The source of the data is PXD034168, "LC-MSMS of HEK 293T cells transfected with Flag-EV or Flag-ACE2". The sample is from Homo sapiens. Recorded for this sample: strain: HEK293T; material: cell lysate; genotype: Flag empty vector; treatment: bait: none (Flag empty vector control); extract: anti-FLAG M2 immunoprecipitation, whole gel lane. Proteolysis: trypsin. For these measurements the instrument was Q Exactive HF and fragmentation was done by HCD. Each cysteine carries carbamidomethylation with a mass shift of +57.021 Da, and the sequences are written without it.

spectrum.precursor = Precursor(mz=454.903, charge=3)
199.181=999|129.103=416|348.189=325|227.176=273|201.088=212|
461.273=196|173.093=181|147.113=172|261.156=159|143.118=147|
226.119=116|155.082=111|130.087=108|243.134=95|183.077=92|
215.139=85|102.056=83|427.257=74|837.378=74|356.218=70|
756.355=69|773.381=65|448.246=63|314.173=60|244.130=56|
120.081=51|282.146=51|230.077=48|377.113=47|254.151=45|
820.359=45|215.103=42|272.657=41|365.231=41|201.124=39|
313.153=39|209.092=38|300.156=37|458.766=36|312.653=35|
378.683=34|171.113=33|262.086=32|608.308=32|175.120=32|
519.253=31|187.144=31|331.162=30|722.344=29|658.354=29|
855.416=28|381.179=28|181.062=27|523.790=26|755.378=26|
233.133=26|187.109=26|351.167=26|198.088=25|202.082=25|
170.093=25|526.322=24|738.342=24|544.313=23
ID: LIEAVDNM(ox)LSNK
Confidence: high
Modifications: oxidation on M8
Peak labels: 147.113 y1 | 261.156 y2 | 348.189 y3 | 461.273 y4 | 608.308 y5 | 722.344 y6 | 837.378 y7 | 227.176 b2 | 356.218 b3 | 427.257 b4 | 526.322 b5 | 129.103 y1-H2O | 130.087 y1-NH3 | 244.130 y2-NH3 | 331.162 y3-NH3 | 544.313 y5-CH4SO | 658.354 y6-CH4SO | 773.381 y7-CH4SO | 820.359 y7-NH3 | 199.181 a2 | 143.118 int AV-CO | 171.113 int AV | 173.093 int EA-CO | 183.077 int EA-H2O | 187.109 int VD-CO | 201.088 int EA | 201.124 int LS | 202.082 int SN | 215.103 int VD | 215.139 int IE-CO | 230.077 int DN | 243.134 int IE | 262.086 int NM(ox) | 282.146 int EAV-H2O | 300.156 int EAV | 314.173 int IEA | 377.113 int DNM(ox) | 102.056 Imm-E